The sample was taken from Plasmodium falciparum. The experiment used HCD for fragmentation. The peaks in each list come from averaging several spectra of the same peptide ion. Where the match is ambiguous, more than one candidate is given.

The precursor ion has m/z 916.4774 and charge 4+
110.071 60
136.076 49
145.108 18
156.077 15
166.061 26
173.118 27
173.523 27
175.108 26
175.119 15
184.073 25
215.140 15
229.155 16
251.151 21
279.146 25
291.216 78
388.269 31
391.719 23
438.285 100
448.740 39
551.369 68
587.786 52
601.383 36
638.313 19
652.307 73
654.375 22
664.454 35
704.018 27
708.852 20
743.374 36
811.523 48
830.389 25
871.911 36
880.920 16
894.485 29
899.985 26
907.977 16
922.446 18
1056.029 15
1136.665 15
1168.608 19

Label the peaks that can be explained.
291.216 [y1], 438.285 [y2], 551.369 [y3], 664.454 [y4], 811.523 [y5], 654.375 [b5], 391.719 [b6++], 448.740 [b7++], 587.786 [b9++], 652.307 [b10++], 708.852 [b11++], 830.389 [b13++], 880.920 [b14++], 704.018 [b17+++], 1168.608 [b19++], 871.911 [b14-H2O++], 388.269 [a3], 215.140 [internal-LT], 251.151 [internal-LH], 110.071 [imm. H], 136.076 [imm. Y], 145.108 [intact tag]

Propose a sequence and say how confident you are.
[iTRAQ4plex]-TGLTHQNYDEIENTVLHIINNC[Carbamidomethyl]QFLIFK[iTRAQ4plex] - confident, 99%

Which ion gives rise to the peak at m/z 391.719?
The ion at m/z 391.719 is b6++, corresponding to the first 6 residues (TGLTHQ), charge 2+.

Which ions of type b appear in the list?
b5, b6, b7, b9, b10, b11, b13, b14, b17 and b19.

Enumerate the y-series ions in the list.
y1, y2, y3, y4 and y5.